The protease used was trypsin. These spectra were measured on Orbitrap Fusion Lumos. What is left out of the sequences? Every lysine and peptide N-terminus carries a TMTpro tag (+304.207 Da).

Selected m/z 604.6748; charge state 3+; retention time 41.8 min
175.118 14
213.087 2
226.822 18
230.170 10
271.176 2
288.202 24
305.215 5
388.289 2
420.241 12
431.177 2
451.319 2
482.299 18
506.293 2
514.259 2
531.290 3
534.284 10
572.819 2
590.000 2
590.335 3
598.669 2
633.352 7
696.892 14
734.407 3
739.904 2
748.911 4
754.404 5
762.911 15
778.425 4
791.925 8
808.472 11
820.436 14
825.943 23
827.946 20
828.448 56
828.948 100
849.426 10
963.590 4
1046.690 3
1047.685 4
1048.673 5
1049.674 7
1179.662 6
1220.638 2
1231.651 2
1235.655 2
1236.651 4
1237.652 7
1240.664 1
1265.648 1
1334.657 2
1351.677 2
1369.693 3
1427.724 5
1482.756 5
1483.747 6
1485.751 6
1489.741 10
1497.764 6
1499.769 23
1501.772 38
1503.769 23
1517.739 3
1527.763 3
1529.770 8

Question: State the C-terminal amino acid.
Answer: Arginine, symbol R.

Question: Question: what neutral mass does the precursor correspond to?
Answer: 1811.003 Da, the result of (m/z minus 1.00728) times 3.

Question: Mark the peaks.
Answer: 175.118 y1 +R | 288.202 y2 +L | 531.290 y4 +NE | 963.590 y5 +K | 482.299 y5++ | 1179.662 y7 +TD | 590.335 y7++ | 696.892 y9++ +NV | 420.241 b1 +D | 534.284 b2 +N | 633.352 b3 +V | 734.407 b4 +T | 849.426 b5 +D | 762.911 b8++ +KNE | 271.176 y2-NH3 | 514.259 y4-NH3 | 754.404 b8-NH3++ | 506.293 a2 | 598.669 p-H2O+++ | 305.215 cleaved tag

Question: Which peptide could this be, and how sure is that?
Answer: {"DNVTDKNELR": "99%"}

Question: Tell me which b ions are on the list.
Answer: b1, b2, b3, b4, b5 and b8.